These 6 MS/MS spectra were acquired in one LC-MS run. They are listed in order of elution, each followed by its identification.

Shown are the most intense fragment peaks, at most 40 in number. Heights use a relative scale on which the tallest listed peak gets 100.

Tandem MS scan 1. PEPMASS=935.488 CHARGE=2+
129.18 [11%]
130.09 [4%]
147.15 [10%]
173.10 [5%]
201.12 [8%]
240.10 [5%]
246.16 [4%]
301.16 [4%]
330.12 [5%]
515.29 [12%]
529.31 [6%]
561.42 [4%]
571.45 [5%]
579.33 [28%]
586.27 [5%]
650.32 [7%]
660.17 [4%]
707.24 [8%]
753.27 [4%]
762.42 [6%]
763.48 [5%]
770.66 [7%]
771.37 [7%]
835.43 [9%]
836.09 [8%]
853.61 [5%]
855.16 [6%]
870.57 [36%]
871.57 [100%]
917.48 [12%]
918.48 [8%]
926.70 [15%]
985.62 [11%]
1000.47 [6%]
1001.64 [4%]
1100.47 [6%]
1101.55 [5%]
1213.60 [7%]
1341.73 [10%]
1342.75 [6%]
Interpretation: SLEQAGALDDPNRGSLVK
Confidence: 99%
Ions assigned: 147.15 y1, 246.16 y2, 870.57 y8, 985.62 y9, 1100.47 y10, 1213.60 y11, 1341.73 y13, 835.43 y16^2, 201.12 b2, 330.12 b3, 529.31 b5, 586.27 b6, 1000.47 b10, 129.18 y1-18, 753.27 b8-17, 173.10 a2, 926.70 precursor-18^2, 1001.64 b10+i, 1101.55 y10+i, 1342.75 y13+i

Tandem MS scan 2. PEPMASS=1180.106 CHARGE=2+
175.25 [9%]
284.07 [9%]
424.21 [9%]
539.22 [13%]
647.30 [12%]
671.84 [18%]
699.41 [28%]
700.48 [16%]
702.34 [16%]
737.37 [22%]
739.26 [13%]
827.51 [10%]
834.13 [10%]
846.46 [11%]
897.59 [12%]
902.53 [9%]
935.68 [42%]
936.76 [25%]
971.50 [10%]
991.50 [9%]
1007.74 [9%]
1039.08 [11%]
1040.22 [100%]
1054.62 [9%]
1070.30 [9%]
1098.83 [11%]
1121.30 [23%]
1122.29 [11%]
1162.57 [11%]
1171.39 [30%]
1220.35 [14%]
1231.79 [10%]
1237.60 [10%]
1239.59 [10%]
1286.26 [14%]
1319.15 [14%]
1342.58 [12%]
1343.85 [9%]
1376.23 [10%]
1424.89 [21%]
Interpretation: KSEYTQPTPIQCQGVPVALSGR
Confidence: 90%
Ions assigned: 175.25 y1, 699.41 y7, 1424.89 y14, 737.37 b6, 935.68 b8, 1171.39 precursor-18^2, 700.48 y7+i, 936.76 b8+i

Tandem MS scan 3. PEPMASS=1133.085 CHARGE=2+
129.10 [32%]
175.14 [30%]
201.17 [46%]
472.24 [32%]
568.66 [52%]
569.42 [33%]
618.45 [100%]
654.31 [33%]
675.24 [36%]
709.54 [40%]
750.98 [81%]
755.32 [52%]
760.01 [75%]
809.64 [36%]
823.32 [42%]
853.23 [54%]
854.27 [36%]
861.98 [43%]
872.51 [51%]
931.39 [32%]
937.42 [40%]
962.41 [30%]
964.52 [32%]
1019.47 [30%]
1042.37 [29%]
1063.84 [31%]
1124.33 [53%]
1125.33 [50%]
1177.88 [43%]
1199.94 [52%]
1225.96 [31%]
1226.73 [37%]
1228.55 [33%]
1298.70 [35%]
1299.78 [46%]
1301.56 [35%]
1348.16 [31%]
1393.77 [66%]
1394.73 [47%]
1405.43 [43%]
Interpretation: DIQDSLTVSNEVQTAKEFIK
Confidence: 90%
Ions assigned: 964.52 y8, 1063.84 y9, 1393.77 y12, 1019.47 y18^2, 472.24 b4, 872.51 b8, 1301.56 b12, 129.10 y1-18, 755.32 b7-18, 201.17 a2, 654.31 b6-18 or y11^2, 1124.33 precursor-18^2, 1394.73 y12+i

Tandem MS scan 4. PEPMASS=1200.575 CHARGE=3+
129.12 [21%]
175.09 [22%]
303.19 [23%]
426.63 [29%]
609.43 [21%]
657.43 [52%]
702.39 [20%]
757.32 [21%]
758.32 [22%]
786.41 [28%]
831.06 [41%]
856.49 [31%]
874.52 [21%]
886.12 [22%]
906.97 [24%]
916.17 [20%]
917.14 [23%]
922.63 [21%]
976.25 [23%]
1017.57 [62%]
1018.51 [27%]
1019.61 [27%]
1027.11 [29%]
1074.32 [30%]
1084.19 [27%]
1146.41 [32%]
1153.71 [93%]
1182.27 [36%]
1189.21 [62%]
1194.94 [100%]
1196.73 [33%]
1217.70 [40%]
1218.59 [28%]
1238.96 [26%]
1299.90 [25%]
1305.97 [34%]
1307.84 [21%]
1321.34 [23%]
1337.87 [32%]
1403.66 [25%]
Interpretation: GQGGEEKAVEEGELLQDAVGEAWSLGSSEPKEQR
Confidence: 90%
Ions assigned: 175.09 y1, 303.19 y2, 657.43 y5, 786.41 y6, 1017.57 y9, 1217.70 y11, 609.43 y11^2, 1403.66 y12, 702.39 y12^2, 831.06 y15^2, 916.17 y17^2, 757.32 b8, 856.49 b9, 906.97 y17-18^2, 1194.94 precursor-18^3, 1018.51 y9+i, 1218.59 y11+i

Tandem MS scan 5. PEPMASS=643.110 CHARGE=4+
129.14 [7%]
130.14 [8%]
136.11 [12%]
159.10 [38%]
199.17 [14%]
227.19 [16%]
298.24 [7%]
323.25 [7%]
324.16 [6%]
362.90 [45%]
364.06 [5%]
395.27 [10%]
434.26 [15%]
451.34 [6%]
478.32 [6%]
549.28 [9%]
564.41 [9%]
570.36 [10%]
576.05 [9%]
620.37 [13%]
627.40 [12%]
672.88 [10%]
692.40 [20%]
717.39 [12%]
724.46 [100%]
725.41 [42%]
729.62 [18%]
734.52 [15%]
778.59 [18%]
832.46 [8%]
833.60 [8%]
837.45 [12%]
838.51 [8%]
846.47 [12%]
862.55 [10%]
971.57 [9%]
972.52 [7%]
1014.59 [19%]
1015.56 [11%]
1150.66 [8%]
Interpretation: LLAPPEAPGPAPPPAAWVIPGPATGPK
Confidence: 90%
Ions assigned: 570.36 y6, 627.40 y7, 724.46 y8, 362.90 y8^2, 837.45 y9, 778.59 y16^2, 862.55 y18^2, 227.19 b2, 298.24 b3, 395.27 b4, 692.40 b7, 846.47 b9, 1014.59 b11, 129.14 y1-18, 130.14 y1-17, 199.17 a2, 672.88 y14-17^2 or y14-18^2, 159.10 imm(W), 725.41 y8+i, 838.51 y9+i, 1015.56 b11+i

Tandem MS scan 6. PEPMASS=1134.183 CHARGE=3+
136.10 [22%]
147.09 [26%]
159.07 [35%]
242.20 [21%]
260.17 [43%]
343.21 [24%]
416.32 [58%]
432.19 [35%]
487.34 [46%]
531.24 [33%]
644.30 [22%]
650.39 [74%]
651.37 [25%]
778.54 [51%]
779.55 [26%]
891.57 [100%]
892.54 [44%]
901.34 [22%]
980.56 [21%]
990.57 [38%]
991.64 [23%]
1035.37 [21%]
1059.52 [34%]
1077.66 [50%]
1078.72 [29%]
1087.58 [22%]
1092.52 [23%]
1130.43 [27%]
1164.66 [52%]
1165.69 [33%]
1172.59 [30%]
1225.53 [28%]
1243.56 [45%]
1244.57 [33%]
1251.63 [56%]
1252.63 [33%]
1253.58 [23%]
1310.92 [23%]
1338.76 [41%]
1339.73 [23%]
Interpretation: LGATPEMDEDLAWDSDNDSSSSSVLQYAGVLK
Confidence: 99%
Ions assigned: 147.09 y1, 260.17 y2, 416.32 y4, 487.34 y5, 650.39 y6, 778.54 y7, 891.57 y8, 990.57 y9, 1077.66 y10, 1164.66 y11, 1251.63 y12, 1338.76 y13, 242.20 b3, 343.21 b4, 1059.52 b10, 1172.59 b11, 1243.56 b12, 1225.53 b12-18, 136.10 imm(Y), 159.07 imm(W), 651.37 y6+i, 779.55 y7+i, 892.54 y8+i, 991.64 y9+i, 1078.72 y10+i, 1165.69 y11+i, 1244.57 b12+i, 1252.63 y12+i, 1339.73 y13+i

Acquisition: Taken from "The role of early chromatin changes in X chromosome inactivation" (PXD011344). The sample was sourced from Mus musculus. The sample: strain: TX1072 female embryonic stem cell line or derived clone; material: embryonic stem cell nuclear extract; extract: anti-FLAG immunoprecipitation, on-bead digest. Digestion of the proteins employed trypsin. MS/MS on Orbitrap Fusion, fragmentation by HCD. Fragment masses are of low resolution, good to about 0.5 m/z.